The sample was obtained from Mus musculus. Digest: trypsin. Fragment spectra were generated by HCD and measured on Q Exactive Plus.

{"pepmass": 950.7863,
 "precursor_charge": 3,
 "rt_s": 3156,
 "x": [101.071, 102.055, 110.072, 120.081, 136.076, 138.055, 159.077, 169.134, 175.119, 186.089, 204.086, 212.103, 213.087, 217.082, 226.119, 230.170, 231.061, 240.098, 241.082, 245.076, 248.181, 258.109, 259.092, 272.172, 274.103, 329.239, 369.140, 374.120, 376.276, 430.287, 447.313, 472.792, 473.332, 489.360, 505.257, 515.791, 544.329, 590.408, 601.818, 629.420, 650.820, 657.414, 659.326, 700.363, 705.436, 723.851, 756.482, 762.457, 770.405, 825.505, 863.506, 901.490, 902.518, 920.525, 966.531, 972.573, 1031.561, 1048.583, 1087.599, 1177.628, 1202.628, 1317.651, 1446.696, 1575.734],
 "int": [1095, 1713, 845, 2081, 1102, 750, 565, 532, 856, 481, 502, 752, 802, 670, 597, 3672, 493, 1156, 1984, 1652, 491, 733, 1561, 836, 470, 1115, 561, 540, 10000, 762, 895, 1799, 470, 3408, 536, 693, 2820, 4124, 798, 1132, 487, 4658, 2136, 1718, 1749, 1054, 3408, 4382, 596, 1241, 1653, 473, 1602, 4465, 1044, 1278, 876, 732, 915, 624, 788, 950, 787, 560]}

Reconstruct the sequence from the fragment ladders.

Precursor m/z 950.7863 at 3+ works out to 2849.337 Da neutral mass.

y-ion series, C-terminus onward, starting at 19.018 (water plus a proton):
y1 376.276: +357.258 = K(+229.16)
y2 489.360: +113.084 = L/I
y3 590.408: +101.048 = T
y4 705.436: +115.028 = D
y5 762.457: +57.021 = G
y6 863.506: +101.049 = T
y7 920.525: +57.019 = G
y8 1048.583: +128.058 = Q
y9 1177.628: +129.045 = E
The gap from the last y ion to the whole peptide (MH+) is 1672.72, which corresponds to an open gap

b ions: N-terminus first, starting mass one proton (1.007):
b1 329.239: +328.232 = V with the terminal +229.16
b2 430.287: +101.048 = T
b3 544.329: +114.042 = N
b4 657.414: +113.085 = L/I
b5 756.482: +99.068 = V

b 756.482 plus y 1177.628 differs from the neutral mass plus two protons by 917.24 = an open gap

Combined: (tmt)-VTNLV<917.24>EQGTGDTLK(tmt). These steps give only the mass of each gap. Any L could be I.

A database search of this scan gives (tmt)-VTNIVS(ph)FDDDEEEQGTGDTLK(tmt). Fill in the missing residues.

917.24 = S(ph)FDDDEE (calculated 917.233)
Whole peptide: calculated 2849.326 Da, measured 2849.337.

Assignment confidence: 0.99
Annotated peaks: 101.07 -> imm(Q), 102.06 -> imm(E), 120.08 -> imm(F), 159.08 -> int(GT), 186.09 -> int(QG), 217.08 -> int(DT), 230.17 -> cleaved tag, 231.06 -> int(DD), 240.10 -> int(EQ-H2O), 241.08 -> int(EE-H2O), 245.08 -> int(DE), 258.11 -> int(EQ), 259.09 -> int(EE), 274.10 -> int(TGD), 329.24 -> b1, 374.12 -> int(DEE), 376.28 -> y1, 430.29 -> b2, 489.36 -> y2, 515.79 -> y8-H2O++, 544.33 -> b3, 590.41 -> y3, 629.42 -> a4, 657.41 -> b4, 705.44 -> y4, 756.48 -> b5, 762.46 -> y5, 825.51 -> b6-H3PO4, 863.51 -> y6, 902.52 -> y7-H2O, 920.53 -> y7, 972.57 -> b7-H3PO4, 1031.56 -> y8-NH3, 1048.58 -> y8, 1087.60 -> b8-H3PO4, 1177.63 -> y9, 1202.63 -> b9-H3PO4, 1317.65 -> b10-H3PO4, 1446.70 -> b11-H3PO4, 1575.73 -> b12-H3PO4